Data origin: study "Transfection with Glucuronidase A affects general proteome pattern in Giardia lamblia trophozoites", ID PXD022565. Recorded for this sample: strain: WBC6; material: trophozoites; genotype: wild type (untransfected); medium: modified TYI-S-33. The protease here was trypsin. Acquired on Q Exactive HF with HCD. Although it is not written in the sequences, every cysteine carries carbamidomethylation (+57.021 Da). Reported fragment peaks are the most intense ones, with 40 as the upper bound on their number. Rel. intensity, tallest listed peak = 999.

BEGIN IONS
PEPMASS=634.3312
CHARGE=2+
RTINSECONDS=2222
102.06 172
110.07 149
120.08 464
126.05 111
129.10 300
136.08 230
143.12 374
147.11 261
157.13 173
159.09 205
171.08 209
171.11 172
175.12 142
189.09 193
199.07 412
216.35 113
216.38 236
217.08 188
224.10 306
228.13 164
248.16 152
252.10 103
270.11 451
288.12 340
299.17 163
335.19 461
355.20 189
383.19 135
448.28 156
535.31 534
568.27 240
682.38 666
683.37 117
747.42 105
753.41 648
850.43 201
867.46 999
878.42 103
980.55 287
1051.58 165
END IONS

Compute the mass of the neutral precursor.
1266.648 Da = 2 × (m/z − 1.00728).

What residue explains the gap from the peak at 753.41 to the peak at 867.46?
The distance between the peaks is 114.05, which fits the residue mass of asparagine (N), 114.04.

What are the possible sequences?
ESALNAFSLSTK (confidence 99%)

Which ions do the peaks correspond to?
147.11 [y1], 248.16 [y2], 335.19 [y3], 448.28 [y4], 535.31 [y5], 682.38 [y6], 753.41 [y7], 867.46 [y8], 980.55 [y9], 1051.58 [y10], 217.08 [b2], 288.12 [b3], 129.10 [y1-H2O], 850.43 [y8-NH3], 199.07 [b2-H2O], 270.11 [b3-H2O], 383.19 [b4-H2O], 568.27 [b6-H2O], 102.06 [a1], 189.09 [a2], 228.13 [int LN], 299.17 [int ALN], 120.08 [imm F]